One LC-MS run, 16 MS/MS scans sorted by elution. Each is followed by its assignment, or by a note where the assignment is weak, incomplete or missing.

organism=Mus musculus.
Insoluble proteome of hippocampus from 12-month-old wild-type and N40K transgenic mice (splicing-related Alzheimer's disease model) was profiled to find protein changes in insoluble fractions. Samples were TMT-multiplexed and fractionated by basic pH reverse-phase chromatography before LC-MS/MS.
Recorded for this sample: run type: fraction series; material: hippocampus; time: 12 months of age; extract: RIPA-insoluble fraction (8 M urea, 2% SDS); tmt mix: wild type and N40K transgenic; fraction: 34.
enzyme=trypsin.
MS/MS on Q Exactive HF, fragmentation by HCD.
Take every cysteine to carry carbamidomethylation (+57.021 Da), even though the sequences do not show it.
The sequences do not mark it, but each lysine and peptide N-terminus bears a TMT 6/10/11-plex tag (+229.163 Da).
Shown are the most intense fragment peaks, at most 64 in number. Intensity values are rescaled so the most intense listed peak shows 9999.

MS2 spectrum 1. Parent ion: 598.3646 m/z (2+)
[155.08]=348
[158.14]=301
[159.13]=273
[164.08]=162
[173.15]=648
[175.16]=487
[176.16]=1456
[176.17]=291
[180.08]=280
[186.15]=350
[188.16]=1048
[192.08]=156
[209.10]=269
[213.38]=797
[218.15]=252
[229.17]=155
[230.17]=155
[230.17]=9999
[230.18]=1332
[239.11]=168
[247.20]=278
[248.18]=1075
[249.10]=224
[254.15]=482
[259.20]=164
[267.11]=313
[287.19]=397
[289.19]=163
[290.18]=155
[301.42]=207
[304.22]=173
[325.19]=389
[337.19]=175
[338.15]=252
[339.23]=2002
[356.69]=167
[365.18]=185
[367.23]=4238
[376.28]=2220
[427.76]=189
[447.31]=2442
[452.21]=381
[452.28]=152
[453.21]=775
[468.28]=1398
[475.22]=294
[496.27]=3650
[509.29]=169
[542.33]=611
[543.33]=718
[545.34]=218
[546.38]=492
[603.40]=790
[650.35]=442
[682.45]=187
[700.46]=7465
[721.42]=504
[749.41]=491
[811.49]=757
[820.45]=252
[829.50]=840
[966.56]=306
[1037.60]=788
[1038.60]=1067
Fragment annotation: 376.28 y1, 447.31 y2, 546.38 y3, 603.40 y4, 700.46 y5, 829.50 y6, 367.23 b1, 496.27 b2, 650.35 b4, 749.41 b5, 820.45 b6, 811.49 y6-H2O, 339.23 a1, 468.28 a2, 721.42 a5, 155.08 int(PG), 254.15 int(PGV), 325.19 int(PGVA), 230.17 tag ion
Interpretation: HEPGVAK
Conf.: confident
Explained intensity: 68%; Observed mass: 1194.715 Da

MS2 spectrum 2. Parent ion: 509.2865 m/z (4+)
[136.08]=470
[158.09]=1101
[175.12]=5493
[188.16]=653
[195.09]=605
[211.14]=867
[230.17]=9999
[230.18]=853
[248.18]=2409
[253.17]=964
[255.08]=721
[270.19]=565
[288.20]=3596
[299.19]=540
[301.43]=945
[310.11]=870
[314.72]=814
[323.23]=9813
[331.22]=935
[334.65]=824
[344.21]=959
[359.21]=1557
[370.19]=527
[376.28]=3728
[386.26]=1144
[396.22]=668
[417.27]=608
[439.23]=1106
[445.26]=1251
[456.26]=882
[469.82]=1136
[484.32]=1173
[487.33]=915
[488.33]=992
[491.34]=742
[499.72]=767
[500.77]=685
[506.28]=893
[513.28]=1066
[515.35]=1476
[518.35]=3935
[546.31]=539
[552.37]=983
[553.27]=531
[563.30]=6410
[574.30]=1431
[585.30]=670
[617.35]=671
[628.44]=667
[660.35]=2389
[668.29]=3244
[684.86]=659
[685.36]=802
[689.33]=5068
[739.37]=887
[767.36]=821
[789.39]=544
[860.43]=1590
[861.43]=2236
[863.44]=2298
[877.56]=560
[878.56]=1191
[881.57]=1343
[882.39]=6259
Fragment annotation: 175.12 y1, 484.32 y4, 469.82 y6²⁺, 518.35 y7²⁺, 344.21 b1, 445.26 b2, 574.30 b3, 689.33 b4, 499.72 b7²⁺, 158.09 y1-NH3, 417.27 a2, 546.31 a3, 310.11 int(DHG), 552.37 int(PPK), 230.17 tag ion
Interpretation: NTEDHGDPPKPLVR via the M+1 peak
Conf.: confident
Explained intensity: 32%; Observed mass: 2033.117 Da (M+1 peak)

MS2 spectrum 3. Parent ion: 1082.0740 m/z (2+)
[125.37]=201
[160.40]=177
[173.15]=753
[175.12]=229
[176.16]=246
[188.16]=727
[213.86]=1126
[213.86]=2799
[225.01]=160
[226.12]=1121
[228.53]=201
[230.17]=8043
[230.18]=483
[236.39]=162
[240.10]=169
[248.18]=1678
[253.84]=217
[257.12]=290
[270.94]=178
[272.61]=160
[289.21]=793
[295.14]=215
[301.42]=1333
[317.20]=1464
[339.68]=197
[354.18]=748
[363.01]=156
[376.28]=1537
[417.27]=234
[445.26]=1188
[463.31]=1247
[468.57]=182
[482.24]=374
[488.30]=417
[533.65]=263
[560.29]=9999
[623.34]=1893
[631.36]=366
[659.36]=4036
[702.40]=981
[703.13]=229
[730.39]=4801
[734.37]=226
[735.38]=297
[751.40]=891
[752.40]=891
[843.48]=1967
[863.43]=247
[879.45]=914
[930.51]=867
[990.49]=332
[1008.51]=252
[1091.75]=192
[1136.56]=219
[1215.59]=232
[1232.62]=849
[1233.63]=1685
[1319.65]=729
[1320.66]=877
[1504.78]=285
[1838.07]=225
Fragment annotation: 376.28 y1, 463.31 y2, 623.34 y3, 751.40 y4, 879.45 y5, 1232.62 y8, 1319.65 y9, 752.40 y11²⁺, 317.20 b1, 445.26 b2, 560.29 b3, 659.36 b4, 730.39 b5, 843.48 b6, 930.51 b7, 734.37 y4-NH3, 990.49 y6-NH3, 1215.59 y8-NH3, 289.21 a1, 417.27 a2, 631.36 a4, 702.40 a5, 226.12 int(PQ), 257.12 int(QQ), 354.18 int(PQQ), 482.24 int(PQQQ), 230.17 tag ion, 1233.63 y8 iso1, 1320.66 y9 iso1
Interpretation: SQDVAISPQQQQCSK via the M+1 peak
Conf.: probable
Explained intensity: 78%; Observed mass: 2162.133 Da (M+1 peak)

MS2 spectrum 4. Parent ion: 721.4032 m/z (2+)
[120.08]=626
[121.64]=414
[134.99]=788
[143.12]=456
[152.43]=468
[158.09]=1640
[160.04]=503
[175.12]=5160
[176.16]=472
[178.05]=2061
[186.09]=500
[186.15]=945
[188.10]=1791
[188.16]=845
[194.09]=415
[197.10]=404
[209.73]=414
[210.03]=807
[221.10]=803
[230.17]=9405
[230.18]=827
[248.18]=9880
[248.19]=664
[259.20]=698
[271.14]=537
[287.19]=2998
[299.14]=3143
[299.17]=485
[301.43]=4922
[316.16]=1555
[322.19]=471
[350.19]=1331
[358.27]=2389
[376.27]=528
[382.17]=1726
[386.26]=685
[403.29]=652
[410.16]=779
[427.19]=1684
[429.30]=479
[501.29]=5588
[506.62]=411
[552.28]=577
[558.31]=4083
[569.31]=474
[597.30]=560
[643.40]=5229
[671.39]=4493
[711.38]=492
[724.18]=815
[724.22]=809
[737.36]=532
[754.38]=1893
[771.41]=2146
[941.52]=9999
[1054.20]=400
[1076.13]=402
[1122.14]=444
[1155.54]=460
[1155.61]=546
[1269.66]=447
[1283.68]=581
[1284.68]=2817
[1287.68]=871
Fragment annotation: 175.12 y1, 771.41 y7, 941.52 y9, 1155.61 y11, 287.19 b1, 386.26 b2, 501.29 b3, 558.31 b4, 671.39 b5, 158.09 y1-NH3, 754.38 y7-NH3, 569.31 y11-H2O²⁺, 259.20 a1, 358.27 a2, 643.40 a5, 299.14 int(P[Oxidation]GQ), 299.17 int(QGL), 427.19 int(P[Oxidation]GQQ), 597.30 int(P[Oxidation]GQQGL), 230.17 tag ion
Interpretation: GVDGLP[Oxidation]GQQGLR
Conf.: likely
Observed mass: 1440.792 Da

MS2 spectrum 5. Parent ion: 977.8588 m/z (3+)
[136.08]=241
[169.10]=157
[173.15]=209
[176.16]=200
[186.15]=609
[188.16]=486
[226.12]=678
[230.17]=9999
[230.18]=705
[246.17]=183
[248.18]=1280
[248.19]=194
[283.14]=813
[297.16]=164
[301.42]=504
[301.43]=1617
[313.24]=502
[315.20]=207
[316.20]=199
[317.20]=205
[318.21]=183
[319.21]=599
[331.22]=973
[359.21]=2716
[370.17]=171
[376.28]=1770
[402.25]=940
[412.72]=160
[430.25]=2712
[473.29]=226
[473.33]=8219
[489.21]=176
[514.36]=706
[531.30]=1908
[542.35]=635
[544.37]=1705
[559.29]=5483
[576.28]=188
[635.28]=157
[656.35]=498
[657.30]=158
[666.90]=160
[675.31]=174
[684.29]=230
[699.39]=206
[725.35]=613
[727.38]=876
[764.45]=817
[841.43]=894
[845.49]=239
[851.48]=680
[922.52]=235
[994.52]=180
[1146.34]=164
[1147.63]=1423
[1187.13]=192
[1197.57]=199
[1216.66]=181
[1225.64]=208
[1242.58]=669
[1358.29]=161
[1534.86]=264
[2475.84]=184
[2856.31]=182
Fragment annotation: 376.28 y1, 473.33 y2, 544.37 y3, 764.45 y5, 851.48 y6, 922.52 y7, 1147.63 y9, 359.21 b1, 430.25 b2, 559.29 b3, 656.35 b4, 727.38 b5, 841.43 b6, 1242.58 b10, 331.22 a1, 402.25 a2, 531.30 a3, 699.39 a5, 169.10 int(PA), 226.12 int(PQ), 283.14 int(PAN), 297.16 int(PQA), 370.17 int(PANS), 542.35 int(PSK), 136.08 immonium Y, 230.17 tag ion
Interpretation: EAEPANSQGEPSKPQASGYAPK via the M+1 peak
Conf.: confident
Explained intensity: 78%; Observed mass: 2930.555 Da (M+1 peak)

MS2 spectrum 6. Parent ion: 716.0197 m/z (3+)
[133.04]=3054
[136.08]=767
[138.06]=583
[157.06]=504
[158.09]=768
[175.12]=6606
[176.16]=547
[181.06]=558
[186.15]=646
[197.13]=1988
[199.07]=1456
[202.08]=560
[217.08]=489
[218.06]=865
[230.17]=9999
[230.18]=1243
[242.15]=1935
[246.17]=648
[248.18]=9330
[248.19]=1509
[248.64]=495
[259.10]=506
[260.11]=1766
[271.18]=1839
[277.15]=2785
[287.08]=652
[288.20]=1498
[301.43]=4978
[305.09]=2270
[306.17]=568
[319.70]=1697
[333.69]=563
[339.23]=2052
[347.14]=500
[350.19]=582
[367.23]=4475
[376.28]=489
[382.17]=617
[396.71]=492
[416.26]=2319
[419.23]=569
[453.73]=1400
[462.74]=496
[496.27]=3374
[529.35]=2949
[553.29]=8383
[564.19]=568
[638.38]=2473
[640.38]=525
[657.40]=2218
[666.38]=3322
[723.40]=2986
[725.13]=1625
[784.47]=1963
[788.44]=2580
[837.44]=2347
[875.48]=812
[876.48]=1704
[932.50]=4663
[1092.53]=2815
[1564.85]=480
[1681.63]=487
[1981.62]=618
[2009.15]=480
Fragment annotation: 175.12 y1, 288.20 y2, 416.26 y3, 529.35 y4, 657.40 y5, 788.44 y6, 875.48 y7, 932.50 y8, 1092.53 y9, 367.23 b1, 496.27 b2, 248.64 b2²⁺, 553.29 b3, 277.15 b3²⁺, 666.38 b4, 333.69 b4²⁺, 723.40 b5, 837.44 b6, 419.23 b6²⁺, 462.74 b7²⁺, 158.09 y1-NH3, 271.18 y2-NH3, 640.38 y5-NH3, 453.73 b7-H2O²⁺, 339.23 a1, 638.38 a4, 199.07 int(SE-H2O), 202.08 int(NS), 217.08 int(SE), 218.06 int(CG), 242.15 int(QL), 259.10 int(GNS), 260.11 int(MQ), 287.08 int(CGS-H2O), 305.09 int(CGS), 347.14 int(SMQ), 133.04 immonium C(cam), 230.17 tag ion, 876.48 y7 iso1
Interpretation: HEGLGNSECGSMQLQLR via the M+1 peak
Conf.: confident
Explained intensity: 73%; Observed mass: 2145.037 Da (M+1 peak)

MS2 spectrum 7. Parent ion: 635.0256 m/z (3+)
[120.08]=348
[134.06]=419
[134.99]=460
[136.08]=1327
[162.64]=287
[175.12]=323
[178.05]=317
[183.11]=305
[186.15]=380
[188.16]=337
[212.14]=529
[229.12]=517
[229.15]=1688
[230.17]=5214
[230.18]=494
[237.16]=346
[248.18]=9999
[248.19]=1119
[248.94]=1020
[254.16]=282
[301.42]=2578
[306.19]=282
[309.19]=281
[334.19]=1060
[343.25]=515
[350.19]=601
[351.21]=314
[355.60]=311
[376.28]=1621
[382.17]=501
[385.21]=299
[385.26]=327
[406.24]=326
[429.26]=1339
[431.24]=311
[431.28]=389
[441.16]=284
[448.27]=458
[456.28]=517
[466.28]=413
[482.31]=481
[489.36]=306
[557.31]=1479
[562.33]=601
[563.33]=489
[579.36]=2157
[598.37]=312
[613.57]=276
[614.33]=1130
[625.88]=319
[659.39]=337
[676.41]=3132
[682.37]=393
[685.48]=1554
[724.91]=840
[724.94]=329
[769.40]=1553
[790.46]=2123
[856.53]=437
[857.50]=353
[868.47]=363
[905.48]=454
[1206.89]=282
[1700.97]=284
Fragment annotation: 229.15 y2, 385.26 y3, 482.31 y4, 579.36 y5, 676.41 y6, 790.46 y7, 905.48 y8, 237.16 b2²⁺, 557.31 b8²⁺, 614.33 b9²⁺, 562.33 y5-NH3, 659.39 y6-NH3, 456.28 b2-NH3, 682.37 b4-NH3, 769.40 b5-NH3, 385.21 b5-NH3²⁺, 868.47 b6-NH3, 351.21 int(PPR), 448.27 int(PPPR), 230.17 tag ion
Interpretation: SRPESVLDNPPPRPI
Conf.: confident
Explained intensity: 40%; Observed mass: 1902.055 Da

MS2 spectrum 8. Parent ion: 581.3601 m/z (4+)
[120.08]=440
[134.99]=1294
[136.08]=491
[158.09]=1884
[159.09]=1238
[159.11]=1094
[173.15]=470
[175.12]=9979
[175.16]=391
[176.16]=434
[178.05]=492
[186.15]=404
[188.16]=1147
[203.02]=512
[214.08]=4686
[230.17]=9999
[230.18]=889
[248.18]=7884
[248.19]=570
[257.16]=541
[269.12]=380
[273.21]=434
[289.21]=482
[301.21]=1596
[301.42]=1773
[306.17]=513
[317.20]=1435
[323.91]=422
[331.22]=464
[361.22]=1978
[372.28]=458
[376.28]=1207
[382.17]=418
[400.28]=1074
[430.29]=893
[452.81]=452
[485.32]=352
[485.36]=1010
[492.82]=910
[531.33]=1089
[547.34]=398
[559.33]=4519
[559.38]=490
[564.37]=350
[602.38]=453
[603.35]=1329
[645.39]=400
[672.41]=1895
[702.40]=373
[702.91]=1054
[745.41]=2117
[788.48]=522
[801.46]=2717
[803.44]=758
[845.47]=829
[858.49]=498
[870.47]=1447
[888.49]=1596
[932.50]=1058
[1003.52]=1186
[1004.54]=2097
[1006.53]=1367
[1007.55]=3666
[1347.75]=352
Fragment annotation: 175.12 y1, 301.21 b1, 400.28 b2, 547.34 b3, 452.81 b4²⁺, 645.39 b8²⁺, 702.40 b9²⁺, 158.09 y1-NH3, 602.38 y3-NH3, 788.48 y5-NH3, 273.21 a1, 372.28 a2, 120.08 immonium F, 230.17 tag ion, 702.91 b9²⁺ iso1
Interpretation: AVFKAGQENISVSKR via the M+1 peak
Conf.: probable
Explained intensity: 32%; Observed mass: 2321.411 Da (M+1 peak)

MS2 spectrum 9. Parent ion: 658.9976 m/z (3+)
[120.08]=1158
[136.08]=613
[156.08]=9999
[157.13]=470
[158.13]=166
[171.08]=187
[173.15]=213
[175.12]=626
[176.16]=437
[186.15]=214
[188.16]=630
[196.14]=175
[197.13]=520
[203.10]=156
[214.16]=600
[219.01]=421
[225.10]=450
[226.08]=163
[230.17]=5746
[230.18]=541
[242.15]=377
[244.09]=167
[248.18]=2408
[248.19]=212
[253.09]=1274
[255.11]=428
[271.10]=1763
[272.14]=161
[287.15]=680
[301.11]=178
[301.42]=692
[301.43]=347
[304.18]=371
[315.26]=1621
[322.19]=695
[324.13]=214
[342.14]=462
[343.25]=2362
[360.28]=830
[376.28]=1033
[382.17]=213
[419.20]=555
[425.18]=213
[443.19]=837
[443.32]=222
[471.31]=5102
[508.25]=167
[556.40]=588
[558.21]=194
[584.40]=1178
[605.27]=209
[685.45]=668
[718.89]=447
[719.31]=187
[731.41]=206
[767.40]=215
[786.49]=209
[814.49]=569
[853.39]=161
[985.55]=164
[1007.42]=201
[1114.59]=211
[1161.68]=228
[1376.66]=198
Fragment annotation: 156.08 y1, 271.10 y2, 342.14 y3, 443.19 y4, 558.21 y5, 343.25 b1, 471.31 b2, 584.40 b3, 685.45 b4, 814.49 b5, 985.55 b7, 1114.59 b8, 253.09 y2-H2O, 324.13 y3-H2O, 425.18 y4-H2O, 315.26 a1, 443.32 a2, 556.40 a3, 786.49 a5, 214.16 int(QI-CO), 226.08 int(EN-H2O), 242.15 int(QI), 244.09 int(EN), 272.14 int(RN[Deamidated]), 301.11 int(ENG), 304.18 int(FR), 419.20 int(FRN[Deamidated]), 120.08 immonium F, 230.17 tag ion
Interpretation: LQITENGEFRN[Deamidated]TADH
Conf.: probable
Explained intensity: 71%; Observed mass: 1973.971 Da

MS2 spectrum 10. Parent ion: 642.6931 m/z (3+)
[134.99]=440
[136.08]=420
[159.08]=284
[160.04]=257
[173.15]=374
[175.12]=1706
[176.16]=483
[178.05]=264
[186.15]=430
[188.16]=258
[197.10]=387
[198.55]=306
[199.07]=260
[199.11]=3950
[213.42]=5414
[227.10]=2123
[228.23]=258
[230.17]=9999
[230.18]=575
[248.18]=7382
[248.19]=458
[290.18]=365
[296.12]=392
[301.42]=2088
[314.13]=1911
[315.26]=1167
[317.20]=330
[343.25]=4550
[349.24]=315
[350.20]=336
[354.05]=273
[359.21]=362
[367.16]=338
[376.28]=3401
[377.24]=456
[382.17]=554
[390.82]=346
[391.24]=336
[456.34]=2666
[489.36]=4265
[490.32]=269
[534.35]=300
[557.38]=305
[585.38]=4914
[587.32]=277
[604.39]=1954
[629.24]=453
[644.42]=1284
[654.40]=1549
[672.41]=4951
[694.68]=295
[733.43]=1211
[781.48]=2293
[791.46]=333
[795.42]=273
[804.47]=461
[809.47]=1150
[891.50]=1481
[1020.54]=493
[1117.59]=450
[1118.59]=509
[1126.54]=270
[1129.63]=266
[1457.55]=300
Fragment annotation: 376.28 y1, 489.36 y2, 604.39 y3, 733.43 y4, 804.47 y5, 891.50 y6, 1020.54 y7, 1117.59 y8, 343.25 b1, 456.34 b2, 585.38 b3, 672.41 b4, 809.47 b5, 654.40 b4-H2O, 791.46 b5-H2O, 315.26 a1, 557.38 a3, 644.42 a4, 781.48 a5, 159.08 int(SA), 199.11 int(PE-CO), 227.10 int(PE), 296.12 int(PES-H2O), 314.13 int(PES), 629.24 int(PESAED), 230.17 tag ion, 1118.59 y8 iso1
Interpretation: LIQ[Deamidated]SHPESAEDLK
Conf.: confident
Explained intensity: 68%; Observed mass: 1925.057 Da

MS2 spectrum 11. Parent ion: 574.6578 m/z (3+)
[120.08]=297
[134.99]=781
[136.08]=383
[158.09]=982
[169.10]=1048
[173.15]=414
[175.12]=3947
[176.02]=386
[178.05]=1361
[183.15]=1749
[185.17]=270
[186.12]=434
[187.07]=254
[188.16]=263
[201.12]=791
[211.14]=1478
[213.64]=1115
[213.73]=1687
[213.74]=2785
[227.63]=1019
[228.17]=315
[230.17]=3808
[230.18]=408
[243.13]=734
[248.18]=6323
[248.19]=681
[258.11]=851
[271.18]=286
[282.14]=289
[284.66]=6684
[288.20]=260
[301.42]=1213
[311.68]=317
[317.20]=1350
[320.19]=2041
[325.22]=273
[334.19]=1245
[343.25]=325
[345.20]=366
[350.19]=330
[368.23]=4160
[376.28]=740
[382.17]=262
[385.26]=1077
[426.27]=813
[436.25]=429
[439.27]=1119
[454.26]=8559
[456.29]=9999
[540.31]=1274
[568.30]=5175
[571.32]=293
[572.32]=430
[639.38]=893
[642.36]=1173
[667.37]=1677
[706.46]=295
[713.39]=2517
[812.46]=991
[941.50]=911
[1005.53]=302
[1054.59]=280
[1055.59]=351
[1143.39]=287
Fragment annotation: 175.12 y1, 288.20 y2, 385.26 y3, 456.29 y4, 571.32 y5, 642.36 y6, 713.39 y7, 812.46 y8, 941.50 y9, 1054.59 y10, 317.20 b1, 454.26 b2, 227.63 b2²⁺, 568.30 b3, 284.66 b3²⁺, 667.37 b4, 334.19 b4²⁺, 540.31 b8²⁺, 158.09 y1-NH3, 271.18 y2-NH3, 368.23 y3-NH3, 439.27 y4-NH3, 436.25 b2-H2O, 426.27 a2, 639.38 a4, 169.10 int(AP), 183.15 int(PL-CO), 187.07 int(AD), 211.14 int(PL), 243.13 int(IE), 258.11 int(AAD), 230.17 tag ion, 572.32 y5 iso1, 1055.59 y10 iso1
Interpretation: SHNVIEVAADAPLR via the M+1 peak
Conf.: confident
Explained intensity: 72%; Observed mass: 1720.952 Da (M+1 peak)

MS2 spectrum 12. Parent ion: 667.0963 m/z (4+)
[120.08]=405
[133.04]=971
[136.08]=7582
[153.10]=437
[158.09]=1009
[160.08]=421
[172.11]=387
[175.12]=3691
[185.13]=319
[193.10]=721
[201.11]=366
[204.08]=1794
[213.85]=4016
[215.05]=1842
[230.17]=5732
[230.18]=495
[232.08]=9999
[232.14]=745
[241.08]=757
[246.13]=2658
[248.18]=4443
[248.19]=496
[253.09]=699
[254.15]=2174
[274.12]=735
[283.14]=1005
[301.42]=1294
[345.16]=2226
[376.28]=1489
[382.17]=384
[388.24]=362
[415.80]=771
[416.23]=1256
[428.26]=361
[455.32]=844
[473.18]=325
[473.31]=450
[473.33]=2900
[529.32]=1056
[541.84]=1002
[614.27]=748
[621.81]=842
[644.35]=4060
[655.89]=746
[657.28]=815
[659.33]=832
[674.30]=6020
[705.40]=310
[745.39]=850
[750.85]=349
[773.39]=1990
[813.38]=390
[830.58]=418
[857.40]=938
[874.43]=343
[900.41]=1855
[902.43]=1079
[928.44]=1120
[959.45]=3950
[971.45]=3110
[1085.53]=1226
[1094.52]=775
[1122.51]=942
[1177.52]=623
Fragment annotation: 376.28 y1, 473.33 y2, 830.58 y3, 415.80 y3²⁺, 473.31 y4²⁺, 541.84 y5²⁺, 655.89 y7²⁺, 416.23 b2, 529.32 b3, 644.35 b4, 773.39 b5, 902.43 b6, 959.45 b7, 1122.51 b8, 455.32 y2-H2O, 388.24 a2, 745.39 a5, 874.43 a6, 1094.52 a8, 136.08 immonium Y, 230.17 tag ion
Interpretation: GELDEEGYMTPMHDKPK via the M+1 peak
Conf.: confident
Explained intensity: 37%; Observed mass: 2664.356 Da (M+1 peak)

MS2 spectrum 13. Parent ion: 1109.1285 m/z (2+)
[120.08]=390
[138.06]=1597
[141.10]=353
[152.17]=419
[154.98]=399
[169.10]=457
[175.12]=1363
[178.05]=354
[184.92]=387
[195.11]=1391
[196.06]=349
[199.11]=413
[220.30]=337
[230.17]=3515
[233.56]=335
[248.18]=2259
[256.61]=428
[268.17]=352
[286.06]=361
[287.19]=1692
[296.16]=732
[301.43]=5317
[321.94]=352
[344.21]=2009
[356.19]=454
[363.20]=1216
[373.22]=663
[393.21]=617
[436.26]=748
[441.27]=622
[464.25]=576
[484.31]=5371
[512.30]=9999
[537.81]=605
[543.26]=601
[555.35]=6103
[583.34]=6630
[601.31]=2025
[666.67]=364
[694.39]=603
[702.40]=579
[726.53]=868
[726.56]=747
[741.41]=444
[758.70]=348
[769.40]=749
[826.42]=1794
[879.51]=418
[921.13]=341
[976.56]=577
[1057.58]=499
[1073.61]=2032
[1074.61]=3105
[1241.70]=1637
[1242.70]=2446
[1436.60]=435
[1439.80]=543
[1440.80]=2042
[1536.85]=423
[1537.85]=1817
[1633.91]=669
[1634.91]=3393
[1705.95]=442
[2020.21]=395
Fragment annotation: 175.12 y1, 373.22 y3, 879.51 y9, 976.56 y10, 1073.61 y11, 1241.70 y13, 1439.80 y15, 1536.85 y16, 1633.91 y17, 287.19 b1, 344.21 b2, 441.27 b3, 512.30 b4, 583.34 b5, 356.19 y3-NH3, 694.39 y7-NH3, 484.31 a4, 555.35 a5, 268.17 int(APV), 296.16 int(PPT), 363.20 int(APPP), 393.21 int(PPPT), 436.26 int(PAPVA), 464.25 int(PPTPA), 230.17 tag ion, 1074.61 y11 iso1, 1242.70 y13 iso1, 1440.80 y15 iso1, 1537.85 y16 iso1, 1634.91 y17 iso1
Interpretation: GGPAAPPPTPAPPPAPVAAPTR via the M+1 peak
Conf.: confident
Explained intensity: 70%; Observed mass: 2216.242 Da (M+1 peak)

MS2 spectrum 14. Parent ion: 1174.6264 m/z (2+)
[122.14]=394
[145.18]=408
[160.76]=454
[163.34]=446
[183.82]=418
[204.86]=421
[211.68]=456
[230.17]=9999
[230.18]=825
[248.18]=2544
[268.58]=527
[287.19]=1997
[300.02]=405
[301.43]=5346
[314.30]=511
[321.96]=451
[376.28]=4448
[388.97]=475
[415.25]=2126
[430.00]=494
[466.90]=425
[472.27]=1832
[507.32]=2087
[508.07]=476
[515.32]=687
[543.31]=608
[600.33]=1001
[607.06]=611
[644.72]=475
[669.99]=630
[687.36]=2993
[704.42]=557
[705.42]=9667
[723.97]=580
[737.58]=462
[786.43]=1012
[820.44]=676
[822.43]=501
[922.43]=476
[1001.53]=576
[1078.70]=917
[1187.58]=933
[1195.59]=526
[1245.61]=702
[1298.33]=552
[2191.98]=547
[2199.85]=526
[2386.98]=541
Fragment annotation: 376.28 y1, 507.32 y2, 705.42 y4, 820.44 y5, 287.19 b1, 415.25 b2, 472.27 b3, 543.31 b4, 600.33 b5, 687.36 b6, 786.43 b7, 1001.53 b9, 1187.58 b11, 822.43 y14-NH3²⁺, 515.32 a4, 230.17 tag ion
Interpretation: GQGAGSVSQAN[Deamidated]GVAIDPTMK via the M+1 peak
Conf.: probable
Explained intensity: 64%; Observed mass: 2347.238 Da (M+1 peak)

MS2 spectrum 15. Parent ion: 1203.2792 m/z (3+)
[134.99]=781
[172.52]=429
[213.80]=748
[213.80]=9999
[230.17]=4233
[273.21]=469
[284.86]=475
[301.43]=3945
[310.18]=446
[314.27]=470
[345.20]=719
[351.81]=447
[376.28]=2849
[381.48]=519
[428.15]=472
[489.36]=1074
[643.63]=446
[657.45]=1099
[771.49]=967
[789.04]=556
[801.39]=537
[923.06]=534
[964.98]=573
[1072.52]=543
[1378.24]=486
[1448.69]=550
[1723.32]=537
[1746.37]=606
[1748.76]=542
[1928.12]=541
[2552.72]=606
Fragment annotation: 376.28 y1, 489.36 y2, 657.45 y4, 771.49 y6, 345.20 b1, 801.39 b6, 1072.52 b8, 964.98 b17-NH3²⁺, 230.17 tag ion
Interpretation: DGENVGRDPSTSTVTSLAVNSSQGMDGGPAIK via the M+2 peak
Conf.: possible
Observed mass: 3606.816 Da (M+2 peak)

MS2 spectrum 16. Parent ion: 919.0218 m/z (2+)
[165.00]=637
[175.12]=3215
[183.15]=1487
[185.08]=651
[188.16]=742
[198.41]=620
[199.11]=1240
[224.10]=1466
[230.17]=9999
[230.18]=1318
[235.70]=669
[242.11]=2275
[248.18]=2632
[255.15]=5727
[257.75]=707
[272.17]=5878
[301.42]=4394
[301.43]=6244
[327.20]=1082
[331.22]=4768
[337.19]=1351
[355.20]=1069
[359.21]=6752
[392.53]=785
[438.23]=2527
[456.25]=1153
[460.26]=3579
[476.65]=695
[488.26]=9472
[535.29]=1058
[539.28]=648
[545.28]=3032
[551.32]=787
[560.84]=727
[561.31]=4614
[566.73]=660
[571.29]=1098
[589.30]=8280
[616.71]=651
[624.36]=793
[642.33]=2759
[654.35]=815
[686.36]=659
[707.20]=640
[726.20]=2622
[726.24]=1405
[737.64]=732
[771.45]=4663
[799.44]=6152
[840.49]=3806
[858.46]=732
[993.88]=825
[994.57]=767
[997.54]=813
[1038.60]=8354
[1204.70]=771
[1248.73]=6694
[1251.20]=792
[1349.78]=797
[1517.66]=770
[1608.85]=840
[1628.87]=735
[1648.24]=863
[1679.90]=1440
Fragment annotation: 175.12 y1, 272.17 y2, 840.49 y8, 1038.60 y10, 1248.73 y12, 1349.78 y13, 359.21 b1, 488.26 b2, 589.30 b3, 686.36 b4, 799.44 b5, 997.54 b7, 255.15 y2-NH3, 571.29 b3-H2O, 331.22 a1, 460.26 a2, 561.31 a3, 771.45 a5, 199.11 int(TP), 224.10 int(PGS-H2O), 242.11 int(PGS), 355.20 int(PGSI), 456.25 int(PGSIT), 230.17 tag ion
Interpretation: EETPIPTPGSITIPR
Conf.: confident
Explained intensity: 66%; Observed mass: 1836.029 Da